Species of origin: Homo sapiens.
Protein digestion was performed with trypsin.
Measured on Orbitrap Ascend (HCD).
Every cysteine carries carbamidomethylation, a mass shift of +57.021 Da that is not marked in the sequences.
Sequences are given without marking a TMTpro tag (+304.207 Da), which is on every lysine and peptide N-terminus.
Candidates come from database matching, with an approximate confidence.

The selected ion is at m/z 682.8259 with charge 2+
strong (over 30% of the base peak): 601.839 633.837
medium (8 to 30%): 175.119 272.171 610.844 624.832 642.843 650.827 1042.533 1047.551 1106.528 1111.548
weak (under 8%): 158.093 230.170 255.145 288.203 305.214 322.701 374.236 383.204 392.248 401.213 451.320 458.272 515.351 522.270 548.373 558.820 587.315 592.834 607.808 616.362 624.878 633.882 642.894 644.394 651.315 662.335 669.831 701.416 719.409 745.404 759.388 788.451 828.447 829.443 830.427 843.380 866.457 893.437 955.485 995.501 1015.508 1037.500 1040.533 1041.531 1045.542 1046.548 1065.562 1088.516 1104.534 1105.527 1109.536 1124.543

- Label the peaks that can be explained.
  175.12 [y1 +R]; 288.20 [y2 +L]; 522.27 [y4 +M(ox)S]; 651.32 [y5 +E]; 893.44 [y7 +LE]; 843.38 [b4]; 158.09 [y1-NH3]; 458.27 [y4-CH4SO]; 587.32 [y5-CH4SO]; 829.44 [y7-CH4SO]; 616.36 [b3-H3PO4]; 745.40 [b4-H3PO4]; 633.84 [prec-H3PO4^2+]; 650.83 [prec-CH4SO^2+]; 305.21 [cleaved tag]

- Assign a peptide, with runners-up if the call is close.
  S(ph)LEEM(ox)SLR
Match confidence: confident, 99%

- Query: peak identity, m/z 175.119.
  m/z 175.119: y1, the last residue (R), charge 1+.